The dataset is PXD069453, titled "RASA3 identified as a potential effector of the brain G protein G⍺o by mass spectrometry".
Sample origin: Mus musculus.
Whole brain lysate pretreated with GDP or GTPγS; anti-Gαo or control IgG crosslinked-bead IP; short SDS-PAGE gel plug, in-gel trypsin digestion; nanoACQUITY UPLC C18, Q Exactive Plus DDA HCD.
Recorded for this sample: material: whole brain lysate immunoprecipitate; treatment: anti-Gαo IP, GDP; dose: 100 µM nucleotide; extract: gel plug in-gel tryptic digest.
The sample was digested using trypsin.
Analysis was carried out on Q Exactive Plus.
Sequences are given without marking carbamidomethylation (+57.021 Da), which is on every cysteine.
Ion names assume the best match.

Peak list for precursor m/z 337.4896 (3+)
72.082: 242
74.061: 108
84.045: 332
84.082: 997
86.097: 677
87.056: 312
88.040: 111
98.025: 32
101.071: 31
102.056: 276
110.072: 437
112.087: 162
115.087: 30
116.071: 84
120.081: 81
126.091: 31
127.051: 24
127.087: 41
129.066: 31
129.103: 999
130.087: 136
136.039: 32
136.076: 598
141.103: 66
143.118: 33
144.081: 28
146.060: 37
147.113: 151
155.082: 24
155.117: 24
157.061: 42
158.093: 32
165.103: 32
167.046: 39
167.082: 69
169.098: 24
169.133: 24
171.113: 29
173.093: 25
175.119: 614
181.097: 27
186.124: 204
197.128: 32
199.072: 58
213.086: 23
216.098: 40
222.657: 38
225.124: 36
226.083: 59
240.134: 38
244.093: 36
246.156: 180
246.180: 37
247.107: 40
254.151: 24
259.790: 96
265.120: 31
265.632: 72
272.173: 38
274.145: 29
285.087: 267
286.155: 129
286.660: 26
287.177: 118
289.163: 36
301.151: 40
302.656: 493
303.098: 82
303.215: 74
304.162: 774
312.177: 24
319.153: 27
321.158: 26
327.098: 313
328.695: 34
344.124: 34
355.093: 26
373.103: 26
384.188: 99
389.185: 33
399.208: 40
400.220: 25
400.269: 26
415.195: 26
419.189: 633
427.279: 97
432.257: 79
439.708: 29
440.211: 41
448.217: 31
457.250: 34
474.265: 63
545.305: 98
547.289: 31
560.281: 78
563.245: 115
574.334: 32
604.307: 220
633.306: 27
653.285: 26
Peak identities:
  175.12 y1 +R
  304.16 y2 +E
  419.19 y3 +D
  547.29 y4 +K
  274.15 y4^2
  604.31 y5 +G
  302.66 y5^2
  384.19 y6^2 +Y
  244.09 b2 +NE
  158.09 y1-NH3
  286.16 y2-H2O
  265.63 y4-NH3^2
  439.71 y7-H2O^2
  226.08 b2-H2O
  87.06 a1
  216.10 a2
  301.15 GKD internal
  84.05 E-H2O immonium
  84.08 K-NH3 immonium
  88.04 D immonium
  102.06 E immonium
  112.09 R-NH3 immonium
  136.08 Y immonium
Match: NEYGKDER (99%)
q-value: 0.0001 | From protein: BDNF/NT-3 growth factors receptor (Ntrk2, P15209) | Precursor neutral mass: 1009.447 Da | Order not shown by the fragments: N1-E2